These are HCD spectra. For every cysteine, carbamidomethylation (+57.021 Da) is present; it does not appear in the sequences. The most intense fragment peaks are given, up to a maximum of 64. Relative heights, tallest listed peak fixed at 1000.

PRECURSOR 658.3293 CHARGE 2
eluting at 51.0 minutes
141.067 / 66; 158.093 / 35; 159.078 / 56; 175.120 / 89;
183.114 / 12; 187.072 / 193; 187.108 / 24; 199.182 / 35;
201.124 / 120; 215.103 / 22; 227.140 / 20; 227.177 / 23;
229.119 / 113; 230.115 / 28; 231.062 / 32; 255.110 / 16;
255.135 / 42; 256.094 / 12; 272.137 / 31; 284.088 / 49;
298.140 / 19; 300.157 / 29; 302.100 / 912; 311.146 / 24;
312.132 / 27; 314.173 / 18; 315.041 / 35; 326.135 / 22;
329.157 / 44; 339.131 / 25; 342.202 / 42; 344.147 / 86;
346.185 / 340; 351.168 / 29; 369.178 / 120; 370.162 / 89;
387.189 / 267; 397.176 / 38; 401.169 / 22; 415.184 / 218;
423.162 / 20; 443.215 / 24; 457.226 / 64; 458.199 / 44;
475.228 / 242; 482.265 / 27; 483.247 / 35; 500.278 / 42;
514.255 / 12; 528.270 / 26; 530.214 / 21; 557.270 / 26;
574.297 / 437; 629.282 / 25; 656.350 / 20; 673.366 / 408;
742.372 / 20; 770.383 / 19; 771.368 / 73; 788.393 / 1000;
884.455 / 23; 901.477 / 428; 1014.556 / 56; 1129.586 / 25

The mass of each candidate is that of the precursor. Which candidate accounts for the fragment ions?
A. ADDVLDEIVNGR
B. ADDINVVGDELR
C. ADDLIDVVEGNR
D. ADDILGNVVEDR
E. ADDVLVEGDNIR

Answer: C
Number of matched b and y ions: 9 for A, 7 for B, 14 for C, 9 for D and 9 for E.

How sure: confident, 99%
Fragment matches:
175.120: y1
346.185: y3
475.228: y4
574.297: y5
673.366: y6
788.393: y7
901.477: y8
1014.556: y9
1129.586: y10
187.072: b2
302.100: b3
415.184: b4
528.270: b5
742.372: b7
158.093: y1-NH3
272.137: y2-NH3
329.157: y3-NH3
458.199: y4-NH3
557.270: y5-NH3
770.383: y7-H2O
771.368: y7-NH3
884.455: y8-NH3
284.088: b3-H2O
397.176: b4-H2O
159.078: a2
387.189: a4
187.108: internal DV-CO
199.182: internal LI-CO
201.124: internal DL-CO
215.103: internal DV
227.177: internal LI
229.119: internal DL
231.062: internal DD
314.173: internal DVV
342.202: internal DLI
344.147: internal DDL
443.215: internal DVVE